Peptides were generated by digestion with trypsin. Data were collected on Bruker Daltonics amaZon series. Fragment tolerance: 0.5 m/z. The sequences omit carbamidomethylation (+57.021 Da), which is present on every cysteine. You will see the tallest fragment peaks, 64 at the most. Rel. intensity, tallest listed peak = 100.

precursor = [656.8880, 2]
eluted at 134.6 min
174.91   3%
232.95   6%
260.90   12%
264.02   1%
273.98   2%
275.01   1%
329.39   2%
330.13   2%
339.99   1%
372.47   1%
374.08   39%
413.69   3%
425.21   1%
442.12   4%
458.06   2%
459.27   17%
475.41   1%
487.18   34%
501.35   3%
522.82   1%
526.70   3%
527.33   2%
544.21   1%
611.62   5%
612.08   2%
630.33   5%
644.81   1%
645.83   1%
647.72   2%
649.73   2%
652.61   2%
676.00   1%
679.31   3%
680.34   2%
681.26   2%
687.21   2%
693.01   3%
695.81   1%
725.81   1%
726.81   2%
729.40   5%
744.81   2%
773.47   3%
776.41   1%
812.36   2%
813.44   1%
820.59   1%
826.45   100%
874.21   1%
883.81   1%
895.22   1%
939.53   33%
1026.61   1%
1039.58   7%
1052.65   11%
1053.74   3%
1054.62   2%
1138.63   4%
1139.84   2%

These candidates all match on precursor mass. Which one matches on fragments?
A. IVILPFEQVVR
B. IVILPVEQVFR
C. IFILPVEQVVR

C
b and y ions matched: 8 for A, 4 for B and 16 for C.

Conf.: very strong, 99%
Identified fragments: 374.08 b3+, 413.69 y7++, 459.27 a4+, 487.18 b4+, 501.35 y4+, 526.70 y9++, 630.33 y5+, 729.40 y6+, 826.45 y7+, 939.53 y8+, 1039.58 b9+, 1052.65 y9+, 1053.74 y9+ isotope, 1138.63 b10+